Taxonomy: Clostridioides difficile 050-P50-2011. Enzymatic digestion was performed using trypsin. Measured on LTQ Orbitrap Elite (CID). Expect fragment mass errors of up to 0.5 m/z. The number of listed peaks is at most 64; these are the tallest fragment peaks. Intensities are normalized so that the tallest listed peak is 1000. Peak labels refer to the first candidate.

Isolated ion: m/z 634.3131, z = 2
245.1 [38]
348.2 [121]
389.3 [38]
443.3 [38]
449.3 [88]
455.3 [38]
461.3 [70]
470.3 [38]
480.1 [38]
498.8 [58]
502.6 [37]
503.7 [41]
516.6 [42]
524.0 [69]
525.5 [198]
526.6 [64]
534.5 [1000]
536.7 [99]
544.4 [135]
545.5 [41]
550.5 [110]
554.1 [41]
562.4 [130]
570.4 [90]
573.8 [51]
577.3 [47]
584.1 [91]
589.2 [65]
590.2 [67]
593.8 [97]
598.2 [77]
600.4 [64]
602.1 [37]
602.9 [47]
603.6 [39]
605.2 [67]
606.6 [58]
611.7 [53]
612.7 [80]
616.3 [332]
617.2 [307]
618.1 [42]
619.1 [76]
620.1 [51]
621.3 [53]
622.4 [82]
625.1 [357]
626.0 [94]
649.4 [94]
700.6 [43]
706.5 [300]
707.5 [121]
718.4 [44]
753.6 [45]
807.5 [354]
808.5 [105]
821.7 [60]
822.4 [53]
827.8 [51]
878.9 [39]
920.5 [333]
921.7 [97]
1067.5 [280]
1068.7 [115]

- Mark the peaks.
  550.5 is y5, 649.4 is y6, 706.5 is y7, 807.5 is y8, 920.5 is y9, 1067.5 is y10, 534.5 is y10^2, 584.1 is y11^2, 348.2 is b3, 461.3 is b4, 562.4 is b5, 718.4 is b7, 525.5 is y10-H2O^2, 443.3 is b4-H2O, 544.4 is b5-H2O, 625.1 is p-H2O^2, 545.5 is b5-H2O 13C, 707.5 is y7 13C, 808.5 is y8 13C, 1068.7 is y10 13C

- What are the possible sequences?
  TVM[Oxidation]LTGVNDSSK
Match probability: 99%

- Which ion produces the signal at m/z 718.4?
  The annotation at m/z 718.4 is b7, which stands for the first 7 residues (TVMLTGV), charge 1+.

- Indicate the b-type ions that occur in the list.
  b3, b4, b5 and b7.

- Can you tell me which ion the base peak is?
  m/z: 534.5 | Ion: y10^2 | Description: the last 10 residues (MLTGVNDSSK), charge 2+